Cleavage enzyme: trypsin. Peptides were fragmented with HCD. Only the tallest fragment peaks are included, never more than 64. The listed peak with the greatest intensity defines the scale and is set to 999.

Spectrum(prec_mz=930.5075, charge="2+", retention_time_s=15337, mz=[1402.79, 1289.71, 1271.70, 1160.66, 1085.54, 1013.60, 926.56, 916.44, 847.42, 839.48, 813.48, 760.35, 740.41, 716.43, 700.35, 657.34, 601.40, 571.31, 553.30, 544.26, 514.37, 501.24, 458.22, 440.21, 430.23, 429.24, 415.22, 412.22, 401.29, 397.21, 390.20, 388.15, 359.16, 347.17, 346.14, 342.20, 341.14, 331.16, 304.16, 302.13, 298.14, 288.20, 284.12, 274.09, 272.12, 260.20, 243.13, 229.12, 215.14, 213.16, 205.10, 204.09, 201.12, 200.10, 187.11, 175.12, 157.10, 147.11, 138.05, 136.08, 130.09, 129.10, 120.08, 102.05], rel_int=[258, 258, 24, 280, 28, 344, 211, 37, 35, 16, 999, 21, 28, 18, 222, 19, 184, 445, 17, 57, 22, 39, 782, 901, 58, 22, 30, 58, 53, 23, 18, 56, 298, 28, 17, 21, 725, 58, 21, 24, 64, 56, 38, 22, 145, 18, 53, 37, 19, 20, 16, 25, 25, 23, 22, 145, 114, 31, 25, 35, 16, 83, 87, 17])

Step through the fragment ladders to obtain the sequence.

Taking the precursor at m/z 930.5075 with its charge of 2+, we get a neutral mass of 1859.000 Da.

y-ion series, C-terminus onward, starting at 19.018 (water plus a proton):
y1 175.12: +156.10 = R
y2 288.20: +113.08 = L/I
y3 401.29: +113.09 = L/I
y4 514.37: +113.08 = L/I
y5 601.40: +87.03 = S
y6 716.43: +115.03 = D
y7 813.48: +97.05 = P
y8 926.56: +113.08 = L/I
y9 1013.60: +87.04 = S
y10 1160.66: +147.06 = F
y11 1289.71: +129.05 = E
y12 1402.79: +113.08 = L/I
MH+ exceeds the last y ion by 457.22, corresponding to an unassigned stretch

b fragments, read from the N-terminus, starting with one proton (1.007):
b(n) 157.10: +156.09 = a gap consistent with R, or G + V
b(n) 272.12: +115.02 = D
b(n) 359.16: +87.04 = S
b(n) 458.22: +99.06 = V
b(n) 571.31: +113.09 = L/I
b(n) 700.35: +129.04 = E
b(n) 847.42: +147.07 = F

These singly charged ions give only part of the sequence: <gap 156.09>DSVLEFSLPDSLLLR. L = Leu or Ile.

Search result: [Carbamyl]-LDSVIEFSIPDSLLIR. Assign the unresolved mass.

[Carbamyl]-L weighs 156.090, for the gap of 156.09.
Total: 1859.004 Da calculated, 1859.000 Da from the precursor.

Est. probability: 0.99
Explained peaks:
- 102.05: Imm-E
- 120.08: Imm-F
- 129.10: a1+
- 157.10: b1+
- 175.12: y1+
- 187.11: internal-SV
- 201.12: internal-SI
- 213.16: internal-VI
- 215.14: internal-IE-CO
- 243.13: internal-IE
- 272.12: b2+
- 284.12: internal-DSV-H2O
- 288.20: y2+
- 302.13: internal-DSV
- 331.16: a3+
- 341.14: b3-H2O+
- 342.20: internal-VIE
- 359.16: b3+
- 390.20: internal-IEF
- 401.29: y3+
- 415.22: internal-DSVI
- 429.24: internal-SVIE
- 430.23: a4+
- 440.21: b4-H2O+
- 458.22: b4+
- 514.37: y4+
- 553.30: b5-H2O+
- 571.31: b5+
- 601.40: y5+
- 700.35: b6+
- 716.43: y6+
- 813.48: y7+
- 847.42: b7+
- 916.44: b8-H2O+
- 926.56: y8+
- 1013.60: y9+
- 1160.66: y10+
- 1271.70: y11-H2O+
- 1289.71: y11+
- 1402.79: y12+